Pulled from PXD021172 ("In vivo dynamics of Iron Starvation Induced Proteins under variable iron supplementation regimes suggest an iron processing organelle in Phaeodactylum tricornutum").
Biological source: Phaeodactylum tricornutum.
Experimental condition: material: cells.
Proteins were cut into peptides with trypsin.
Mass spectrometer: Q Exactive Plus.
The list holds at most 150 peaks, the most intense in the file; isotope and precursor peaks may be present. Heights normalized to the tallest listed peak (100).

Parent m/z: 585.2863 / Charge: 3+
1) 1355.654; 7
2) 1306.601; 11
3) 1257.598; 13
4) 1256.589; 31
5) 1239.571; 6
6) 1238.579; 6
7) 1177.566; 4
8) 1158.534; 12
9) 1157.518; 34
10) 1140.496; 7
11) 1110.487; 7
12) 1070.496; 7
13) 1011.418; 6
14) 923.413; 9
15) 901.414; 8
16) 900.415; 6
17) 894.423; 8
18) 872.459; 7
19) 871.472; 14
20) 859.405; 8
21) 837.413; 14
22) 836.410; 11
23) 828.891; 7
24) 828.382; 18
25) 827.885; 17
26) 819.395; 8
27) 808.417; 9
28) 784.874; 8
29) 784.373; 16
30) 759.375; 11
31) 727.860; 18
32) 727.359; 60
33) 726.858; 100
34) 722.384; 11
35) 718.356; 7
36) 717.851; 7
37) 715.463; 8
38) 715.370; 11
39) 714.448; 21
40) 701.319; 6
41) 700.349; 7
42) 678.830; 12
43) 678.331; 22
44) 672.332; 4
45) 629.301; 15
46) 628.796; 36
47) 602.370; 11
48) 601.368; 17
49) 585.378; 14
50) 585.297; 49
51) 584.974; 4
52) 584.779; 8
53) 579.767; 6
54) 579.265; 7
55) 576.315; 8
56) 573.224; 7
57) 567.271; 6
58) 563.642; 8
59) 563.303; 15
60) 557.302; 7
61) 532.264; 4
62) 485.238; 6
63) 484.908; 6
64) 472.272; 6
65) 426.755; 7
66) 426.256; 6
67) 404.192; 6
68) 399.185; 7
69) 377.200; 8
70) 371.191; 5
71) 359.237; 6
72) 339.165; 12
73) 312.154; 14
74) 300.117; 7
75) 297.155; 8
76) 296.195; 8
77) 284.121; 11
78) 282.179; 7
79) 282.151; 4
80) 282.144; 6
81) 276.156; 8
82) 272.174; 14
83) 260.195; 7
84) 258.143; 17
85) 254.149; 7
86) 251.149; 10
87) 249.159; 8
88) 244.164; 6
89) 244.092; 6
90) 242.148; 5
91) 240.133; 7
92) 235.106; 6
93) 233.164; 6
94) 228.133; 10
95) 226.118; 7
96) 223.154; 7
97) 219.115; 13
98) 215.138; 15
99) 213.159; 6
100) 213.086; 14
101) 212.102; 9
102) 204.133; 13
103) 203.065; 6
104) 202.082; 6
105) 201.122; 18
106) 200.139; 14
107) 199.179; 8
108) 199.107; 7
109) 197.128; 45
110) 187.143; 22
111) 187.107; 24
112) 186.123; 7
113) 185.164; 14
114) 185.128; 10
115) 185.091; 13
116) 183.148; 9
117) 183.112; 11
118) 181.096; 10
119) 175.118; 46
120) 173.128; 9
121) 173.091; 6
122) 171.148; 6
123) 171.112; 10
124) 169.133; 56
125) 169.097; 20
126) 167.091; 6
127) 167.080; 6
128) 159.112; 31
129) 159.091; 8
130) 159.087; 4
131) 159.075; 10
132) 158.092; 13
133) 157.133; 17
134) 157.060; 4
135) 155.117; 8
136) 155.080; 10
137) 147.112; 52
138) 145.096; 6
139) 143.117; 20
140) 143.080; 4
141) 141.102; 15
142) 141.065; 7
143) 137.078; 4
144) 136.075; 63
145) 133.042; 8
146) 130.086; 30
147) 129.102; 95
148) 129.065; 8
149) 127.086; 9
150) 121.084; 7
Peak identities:
129.102: y1-H2O
130.086: y1-NH3
133.042: imm. C(cam)
147.112: y1
159.112: a2
169.097: b2-H2O
187.107: b2
258.143: y2-H2O
276.156: y2
284.121: b3-H2O
296.195: PVV internal
300.117: SDP internal
312.154: DPV internal
371.191: a4
377.200: y3
399.185: b4
484.908: y12+++
579.265: y9++
579.767: y9++ M+1
628.796: y10++
629.301: y10++ M+1
678.331: y11++
678.830: y11++ M+1
717.851: y12-H2O++
718.356: y12-H2O++ M+1
726.858: y12++
727.359: y12++ M+1
727.860: y12++ M+2
784.373: y13++
784.874: y13++ M+1
827.885: y14++
828.382: y14++ M+1
828.891: y14++ M+2
923.413: y7
1070.496: y8
1140.496: y9-NH3
1157.518: y9
1238.579: y10-H2O
1239.571: y10-NH3
1256.589: y10
1257.598: y10 M+1
1355.654: y11
Best candidate: VSDPVVSFRETC[Carbamidomethyl]TEK
Match probability: 0.99
Modified residues: carbamidomethylation on C12
Monoisotopic mass: 1752.8352 Da
Backbone bonds with an ion: 11 of 14
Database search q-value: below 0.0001
Protein: Tr-type G domain-containing protein (PTTT1_LOCUS10886, A0A8J9X1A3)
Protein positions: 463-477
Measured neutral mass: 1752.837 Da